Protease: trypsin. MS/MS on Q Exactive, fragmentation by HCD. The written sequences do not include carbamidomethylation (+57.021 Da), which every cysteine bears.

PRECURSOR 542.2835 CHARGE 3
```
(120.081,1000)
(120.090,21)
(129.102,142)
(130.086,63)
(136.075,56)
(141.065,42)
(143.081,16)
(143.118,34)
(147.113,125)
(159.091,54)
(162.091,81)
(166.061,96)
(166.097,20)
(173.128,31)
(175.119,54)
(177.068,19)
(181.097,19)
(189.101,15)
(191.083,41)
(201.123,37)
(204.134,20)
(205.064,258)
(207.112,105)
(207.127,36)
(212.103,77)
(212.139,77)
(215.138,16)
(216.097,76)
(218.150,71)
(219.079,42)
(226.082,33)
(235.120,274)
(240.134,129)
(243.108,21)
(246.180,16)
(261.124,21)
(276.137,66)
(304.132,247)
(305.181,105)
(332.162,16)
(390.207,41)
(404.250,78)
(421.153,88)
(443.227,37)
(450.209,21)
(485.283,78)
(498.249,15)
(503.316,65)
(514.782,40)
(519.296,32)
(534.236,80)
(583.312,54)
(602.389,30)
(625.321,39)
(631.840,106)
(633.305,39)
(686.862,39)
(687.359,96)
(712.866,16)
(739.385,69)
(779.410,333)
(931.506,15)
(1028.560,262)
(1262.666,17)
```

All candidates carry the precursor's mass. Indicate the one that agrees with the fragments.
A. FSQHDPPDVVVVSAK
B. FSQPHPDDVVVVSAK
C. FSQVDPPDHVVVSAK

Candidate B: FSQPHPDDVVVVSAK. Matches (b and y ions) = 9 for A, 13 for B and 9 for C.

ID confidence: 0.99
Interpreted peaks:
120.081,F immonium
129.102,y1-H2O
130.086,y1-NH3
147.113,y1
201.123,y2-NH3
207.112,a2
216.097,int(SQ)
218.150,y2
235.120,int(PH)
305.181,y3
404.250,y4
450.209,int(SQPH)
503.316,y5
514.782,y10²⁺
583.312,y11²⁺
602.389,y6
625.321,int(PDDVVV)
631.840,y12²⁺
686.862,y13-H2O²⁺
687.359,y13-NH3²⁺
739.385,y14²⁺
931.506,y9
1028.560,y10
1262.666,y12